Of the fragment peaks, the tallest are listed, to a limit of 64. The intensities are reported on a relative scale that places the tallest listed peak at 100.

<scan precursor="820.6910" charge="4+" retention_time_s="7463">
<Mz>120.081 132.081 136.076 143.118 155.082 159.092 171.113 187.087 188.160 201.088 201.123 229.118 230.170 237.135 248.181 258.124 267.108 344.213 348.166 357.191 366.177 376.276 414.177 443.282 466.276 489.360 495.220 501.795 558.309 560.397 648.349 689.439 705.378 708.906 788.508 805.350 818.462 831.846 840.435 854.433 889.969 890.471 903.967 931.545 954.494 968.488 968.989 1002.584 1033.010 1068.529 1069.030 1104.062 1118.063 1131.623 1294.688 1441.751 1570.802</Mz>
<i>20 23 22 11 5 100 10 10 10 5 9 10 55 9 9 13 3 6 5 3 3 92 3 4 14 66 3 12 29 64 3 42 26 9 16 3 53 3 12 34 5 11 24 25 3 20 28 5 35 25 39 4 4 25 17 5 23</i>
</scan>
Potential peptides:
1. [+229.1629]-NVDFLIAEYFEHVEEAVWAVEALK[+229.1629]	very strong, 99%
Mods: a TMT 6/10/11-plex tag on the N-terminus and a TMT 6/10/11-plex tag on K24; Monoisotopic mass: 3278.7269 Da; Precursor mass error: +2.4 ppm; Matched intensity: 88%; Protein match: Betaine--homocysteine S-methyltransferase 1 (Bhmt, O35490); Observed mass: 3278.735 Da; Residues whose order the peaks leave open: W18-A19
Assigned peaks: 159.092: immonium W | 376.276: y_1+ | 489.360: y_2+ | 560.397: y_3+ | 230.170: tag ion | 818.462: b_5+ | 689.439: y_4+ | 1069.030: b_16++ isotope | 1033.010: b_15++ | 854.433: b_12++ | 558.309: b_3+ | 968.989: b_14++ isotope | 705.378: b_4+ | 1068.529: b_16++ | 931.545: b_6+ | 1131.623: b_8+ | 903.967: b_13++ | 1570.802: b_11+ | 136.076: immonium Y | 968.488: b_14++ | 120.081: immonium F | 1294.688: b_9+ | 788.508: y_5+ | 258.124: WA internal | 143.118: AV-CO internal | 171.113: AV internal | 229.118: VE internal | 201.123: VE-CO internal | 237.135: HV internal | 344.213: b_1+ | 1002.584: b_7+ | 1441.751: b_10+ | 201.088: AE internal | 348.166: EHV-H2O internal | 443.282: b_2+ | 1118.063: b_17++ | 495.220: EHVE internal | 267.108: EH internal | 414.177: FEH internal | 366.177: EHV internal | 357.191: AVW internal

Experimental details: The sample under study is from Mus musculus. Experimental condition: material: liver. Peptides were produced with trypsin as the protease. MS/MS acquired on Q Exactive HF.